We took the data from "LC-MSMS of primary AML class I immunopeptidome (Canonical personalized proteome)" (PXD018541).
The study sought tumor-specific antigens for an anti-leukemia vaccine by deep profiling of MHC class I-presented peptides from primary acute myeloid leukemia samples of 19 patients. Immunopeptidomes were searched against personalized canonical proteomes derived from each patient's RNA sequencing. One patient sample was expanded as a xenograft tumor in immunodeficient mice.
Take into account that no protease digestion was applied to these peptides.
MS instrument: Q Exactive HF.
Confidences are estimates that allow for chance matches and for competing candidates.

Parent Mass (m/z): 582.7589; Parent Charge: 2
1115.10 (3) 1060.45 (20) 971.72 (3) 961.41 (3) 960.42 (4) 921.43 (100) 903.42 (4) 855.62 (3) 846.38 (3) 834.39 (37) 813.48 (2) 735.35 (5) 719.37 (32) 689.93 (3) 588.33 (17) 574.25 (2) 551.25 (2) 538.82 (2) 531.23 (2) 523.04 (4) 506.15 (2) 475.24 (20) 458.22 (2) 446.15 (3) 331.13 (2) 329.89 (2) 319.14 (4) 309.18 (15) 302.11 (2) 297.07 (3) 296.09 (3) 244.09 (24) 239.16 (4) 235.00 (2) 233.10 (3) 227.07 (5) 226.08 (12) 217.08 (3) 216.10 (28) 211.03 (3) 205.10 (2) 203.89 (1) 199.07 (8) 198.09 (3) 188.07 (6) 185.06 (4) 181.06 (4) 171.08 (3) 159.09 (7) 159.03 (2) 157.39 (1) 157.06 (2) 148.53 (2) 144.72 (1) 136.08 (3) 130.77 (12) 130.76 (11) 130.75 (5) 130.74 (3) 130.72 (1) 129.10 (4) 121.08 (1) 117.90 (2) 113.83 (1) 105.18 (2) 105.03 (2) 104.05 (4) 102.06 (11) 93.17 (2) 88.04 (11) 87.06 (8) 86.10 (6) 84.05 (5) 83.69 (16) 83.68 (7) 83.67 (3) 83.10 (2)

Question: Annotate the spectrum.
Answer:
205.10,y1
319.14,y2
475.24,y3
588.33,y4
719.37,y5
834.39,y6
921.43,y7
244.09,b2
331.13,b3
446.15,b4
846.38,b7
960.42,b8
302.11,y2-NH3
458.22,y3-NH3
903.42,y7-H2O
226.08,b2-H2O
227.07,b2-NH3
87.06,a1
216.10,a2
574.25,parent-NH3++
199.07,internal ES-H2O
217.08,internal ES
84.05,E-H2O immonium
86.10,L/I immonium
88.04,D immonium
102.06,E immonium
104.05,M immonium
159.09,W immonium

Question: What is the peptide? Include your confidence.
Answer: NESDMIRNW (confident)

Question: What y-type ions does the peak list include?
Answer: y1, y2, y3, y4, y5, y6 and y7.

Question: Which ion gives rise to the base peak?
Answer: m/z 921.43 is labelled y7, which refers to the last 7 residues (SDMIRNW), charge 1+.